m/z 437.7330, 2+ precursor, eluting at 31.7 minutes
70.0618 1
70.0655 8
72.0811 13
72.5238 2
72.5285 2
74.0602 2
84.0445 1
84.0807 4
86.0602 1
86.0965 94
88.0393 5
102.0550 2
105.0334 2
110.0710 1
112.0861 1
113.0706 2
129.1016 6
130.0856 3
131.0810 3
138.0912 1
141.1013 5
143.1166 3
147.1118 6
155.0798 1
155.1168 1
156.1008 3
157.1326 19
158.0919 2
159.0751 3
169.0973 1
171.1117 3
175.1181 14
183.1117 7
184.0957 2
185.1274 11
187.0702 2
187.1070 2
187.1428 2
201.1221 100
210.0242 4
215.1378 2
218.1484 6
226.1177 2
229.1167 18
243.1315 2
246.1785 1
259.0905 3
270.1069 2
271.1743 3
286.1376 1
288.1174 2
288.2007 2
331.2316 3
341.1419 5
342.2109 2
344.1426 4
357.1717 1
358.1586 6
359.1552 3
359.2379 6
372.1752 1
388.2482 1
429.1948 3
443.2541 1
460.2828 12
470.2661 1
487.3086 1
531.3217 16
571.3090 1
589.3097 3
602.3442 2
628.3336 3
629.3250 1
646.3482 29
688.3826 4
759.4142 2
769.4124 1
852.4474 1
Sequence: DLDATAIR [99%]
Mods: none | Molecular formula: C36H63N11O14 | Calculated mass: 873.4556 Da | Error: -4.7 ppm | Matched intensity: 70% | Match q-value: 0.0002 | Protein match: Isoleucine--tRNA ligase (ileS, A0A0K2G8W7) | Position in protein: 115-122 | Species: Nitrospira moscoviensis | Neutral mass: 873.451 Da
Fragment matches: y1 = 175.1181 | y2 = 288.2007 | y3 = 359.2379 | y4 = 460.2828 | y5 = 531.3217 | y6 = 646.3482 | b2 = 229.1167 | b3 = 344.1426 | y1-NH3 = 158.0919 | y2-NH3 = 271.1743 | y3-NH3 = 342.2109 | y4-NH3 = 443.2541 | y6-H2O = 628.3336 | y6-NH3 = 629.3250 | a1 = 88.0393 | a2 = 201.1221 | int(AI-CO) = 157.1326 | int(DA-CO) = 159.0751 | int(AI) = 185.1274 | int(DA) = 187.0702 | int(DAT-H2O) = 270.1069 | int(DAT) = 288.1174 | int(DATA) = 359.1552 | imm. T = 74.0602 | imm. L/I = 86.0965 | imm. R-NH3 = 112.0861

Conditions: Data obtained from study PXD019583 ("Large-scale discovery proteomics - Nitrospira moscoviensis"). The sample was prepared from Nitrospira moscoviensis. Recorded for this sample: run type: fraction series; strain: M-1; genome: NZ_CP011801.1; material: cells; medium: NOB mineral salts medium with nitrite; setting: membrane bioreactor, steady state; extract: soluble protein fraction, high pH reversed-phase fractionated; fraction: high pH fraction 2. The protease here was trypsin. MS/MS acquired on Q Exactive.